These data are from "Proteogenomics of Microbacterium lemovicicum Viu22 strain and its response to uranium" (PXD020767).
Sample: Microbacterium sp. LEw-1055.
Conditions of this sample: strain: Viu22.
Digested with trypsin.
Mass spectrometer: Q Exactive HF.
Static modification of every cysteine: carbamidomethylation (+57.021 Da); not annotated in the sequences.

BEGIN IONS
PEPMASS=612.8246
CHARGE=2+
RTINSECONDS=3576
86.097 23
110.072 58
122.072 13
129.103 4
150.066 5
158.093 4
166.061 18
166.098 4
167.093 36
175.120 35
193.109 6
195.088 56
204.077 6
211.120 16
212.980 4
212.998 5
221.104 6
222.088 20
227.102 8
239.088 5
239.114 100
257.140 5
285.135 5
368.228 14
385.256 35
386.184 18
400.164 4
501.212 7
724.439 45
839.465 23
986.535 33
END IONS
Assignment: THFDIPEPIR
Certainty: confident
Mods: none | Calculated monoisotopic mass: 1223.6299 Da | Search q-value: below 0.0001 | Measured neutral mass: 1223.635 Da | Order taken from the database: T1-H2, I5-E7, P8-I9
What each peak is: immonium L/I = 86.097, immonium H = 110.072, y1-NH3 = 158.093, y1 = 175.120, a2 = 211.120, b2-H2O = 221.104, internal-PE = 227.102, b2 = 239.114, internal-HF-CO = 257.140, internal-HF = 285.135, y3-NH3 = 368.228, y3 = 385.256, b3 = 386.184, internal-HFD = 400.164, b4 = 501.212, y6 = 724.439, y7 = 839.465, y8 = 986.535